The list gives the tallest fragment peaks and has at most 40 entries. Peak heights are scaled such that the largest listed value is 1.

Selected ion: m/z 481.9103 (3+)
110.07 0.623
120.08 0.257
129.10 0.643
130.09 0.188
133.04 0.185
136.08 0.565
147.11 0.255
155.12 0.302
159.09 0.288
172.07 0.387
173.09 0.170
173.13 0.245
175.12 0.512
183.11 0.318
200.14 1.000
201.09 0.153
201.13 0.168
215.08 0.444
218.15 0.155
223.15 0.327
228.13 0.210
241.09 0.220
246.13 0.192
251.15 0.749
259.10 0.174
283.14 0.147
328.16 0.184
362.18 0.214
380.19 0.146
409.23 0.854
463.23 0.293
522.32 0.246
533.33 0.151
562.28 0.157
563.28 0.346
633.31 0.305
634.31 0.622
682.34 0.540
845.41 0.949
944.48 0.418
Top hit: NLGNSIYC[Carbamidomethyl]LPHR
Confidence: almost certain, 99%
Modified residues: carbamidomethylation on C8
Molecular formula: C62H98N20O18S
Error: +0.1 ppm
Share of listed intensity explained: 43%
Bond coverage: 6 of 11
From protein: Uncharacterized protein (NEMVEDRAFT_v1g243534, A7S8C3)
Location: 199-210
Measured neutral mass: 1442.709 Da
Residues whose order the peaks leave open: N1-L2, G3-I6, P10-H11
Fragment ions:
mz,ion
175.12,y1 +R
409.23,y3 +PH
522.32,y4 +L
682.34,y5 +C[Carbamidomethyl]
845.41,y6 +Y
228.13,b2 +NL
200.14,a2
241.09,GNS-H2O internal
259.10,GNS internal
110.07,imm. H
133.04,imm. C(cam)
136.08,imm. Y

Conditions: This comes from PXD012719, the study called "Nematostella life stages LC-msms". The sample analysed here came from Nematostella vectensis. Enzymatic digestion was performed using trypsin. Spectra from Q Exactive. The peak lists were processed by MaxQuant, which moves fragments of known charge to their 1+ m/z.